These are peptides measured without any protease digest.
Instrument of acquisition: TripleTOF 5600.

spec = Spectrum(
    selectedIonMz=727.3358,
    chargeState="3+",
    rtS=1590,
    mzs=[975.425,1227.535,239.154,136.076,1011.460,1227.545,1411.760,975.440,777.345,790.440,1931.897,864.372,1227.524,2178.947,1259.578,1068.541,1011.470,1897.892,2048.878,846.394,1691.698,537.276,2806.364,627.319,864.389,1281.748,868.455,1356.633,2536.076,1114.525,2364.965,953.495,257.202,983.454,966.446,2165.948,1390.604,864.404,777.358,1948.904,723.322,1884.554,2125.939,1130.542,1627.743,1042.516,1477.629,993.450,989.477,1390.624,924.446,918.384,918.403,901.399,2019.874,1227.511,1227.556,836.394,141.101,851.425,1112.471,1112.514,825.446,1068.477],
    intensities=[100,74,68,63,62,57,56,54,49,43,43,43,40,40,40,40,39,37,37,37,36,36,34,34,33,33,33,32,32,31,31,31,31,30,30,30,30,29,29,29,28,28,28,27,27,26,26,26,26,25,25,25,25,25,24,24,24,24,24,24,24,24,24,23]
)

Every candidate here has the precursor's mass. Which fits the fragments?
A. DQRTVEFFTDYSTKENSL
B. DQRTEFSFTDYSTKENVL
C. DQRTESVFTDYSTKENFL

DQRTEFSFTDYSTKENVL, labeled B.

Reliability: very likely
Marked peaks:
* 975.43 = b16 2+
* 136.08 = Imm-Y
* 1011.46 = b8
* 790.44 = y7
* 1227.52 = b10
* 1068.54 = y9
* 846.39 = b7-H2O
* 864.39 = b7
* 953.50 = y8
* 966.45 = b16-H2O 2+
* 1390.60 = b11
* 777.36 = b6
* 1477.63 = b12
* 993.45 = b8-H2O
* 918.40 = b15 2+
* 836.39 = a7
* 1112.51 = b9